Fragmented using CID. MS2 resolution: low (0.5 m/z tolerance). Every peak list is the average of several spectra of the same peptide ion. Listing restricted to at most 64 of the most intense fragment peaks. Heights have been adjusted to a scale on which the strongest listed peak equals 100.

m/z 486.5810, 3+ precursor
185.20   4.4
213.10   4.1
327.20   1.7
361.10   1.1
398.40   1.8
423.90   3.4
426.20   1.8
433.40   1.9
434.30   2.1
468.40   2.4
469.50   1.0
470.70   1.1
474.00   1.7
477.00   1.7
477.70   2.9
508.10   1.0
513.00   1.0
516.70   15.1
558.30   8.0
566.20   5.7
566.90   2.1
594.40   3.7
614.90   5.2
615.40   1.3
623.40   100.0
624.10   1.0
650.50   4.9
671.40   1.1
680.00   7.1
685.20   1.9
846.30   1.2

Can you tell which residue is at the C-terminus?
R (arginine).

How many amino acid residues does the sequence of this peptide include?
Length: 12 residues.

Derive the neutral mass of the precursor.
That works out to 1456.721 Da: (m/z − 1.00728) × 3.

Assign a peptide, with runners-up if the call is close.
VINVWFSHNGER
Estimated confidence: secure, 99%
Alternatives: none close

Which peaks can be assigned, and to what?
185.20 a2+; 213.10 b2+; 516.70 y8++; 566.20 y9++; 623.40 y10++; 680.00 y11++

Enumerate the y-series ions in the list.
y8, y9, y10 and y11.